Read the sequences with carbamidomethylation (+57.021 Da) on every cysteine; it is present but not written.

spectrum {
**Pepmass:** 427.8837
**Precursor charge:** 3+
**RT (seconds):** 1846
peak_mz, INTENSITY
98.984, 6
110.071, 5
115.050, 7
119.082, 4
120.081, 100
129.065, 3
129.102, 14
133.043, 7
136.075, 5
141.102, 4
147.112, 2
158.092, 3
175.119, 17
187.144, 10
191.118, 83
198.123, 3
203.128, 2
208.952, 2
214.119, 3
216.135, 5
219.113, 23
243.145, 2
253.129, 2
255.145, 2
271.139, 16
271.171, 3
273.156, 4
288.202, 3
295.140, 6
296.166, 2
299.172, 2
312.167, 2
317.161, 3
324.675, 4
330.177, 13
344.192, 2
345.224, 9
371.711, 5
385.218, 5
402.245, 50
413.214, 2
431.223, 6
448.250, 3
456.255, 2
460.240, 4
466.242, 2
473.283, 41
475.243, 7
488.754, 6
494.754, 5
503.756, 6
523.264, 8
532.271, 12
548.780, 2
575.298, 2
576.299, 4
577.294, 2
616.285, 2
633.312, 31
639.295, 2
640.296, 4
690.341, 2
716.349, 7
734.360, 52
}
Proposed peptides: {"AFSK(gg)TCAGGLR": 0.99}
Elemental formula: C53H88N18O17S
Intensity explained: 76%
Cleavages seen: 9 of 10
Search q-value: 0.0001
Residues whose order the peaks leave open: A1-F2
Marked peaks:
mz,ion
115.050,internal-GG
120.081,imm F
129.065,internal-AG
133.043,imm C(cam)
158.092,y1-NH3
175.119,y1
191.118,a2
219.113,b2
288.202,y2
299.172,internal-AGGL
312.167,internal-SK(gg)-H2O
317.161,y6++
330.177,internal-SK(gg)
344.192,internal-K(gg)T
345.224,y3
385.218,y4-NH3
402.245,y4
413.214,internal-SK(gg)T-H2O
431.223,internal-SK(gg)T
456.255,y5-NH3
473.283,y5
488.754,y8++
523.264,y9-H2O++
532.271,y9++
616.285,y6-NH3
633.312,y6
716.349,y7-H2O
734.360,y7

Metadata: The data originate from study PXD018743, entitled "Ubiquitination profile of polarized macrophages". Sample origin: Mus musculus. Sample conditions: material: macrophages; treatment: lipopolysaccharide; extract: K-ε-GG ubiquitin remnant peptide enrichment. Enzymatic digestion was performed using trypsin. The peptide ions were fragmented by HCD; the mass spectrometer was Q Exactive.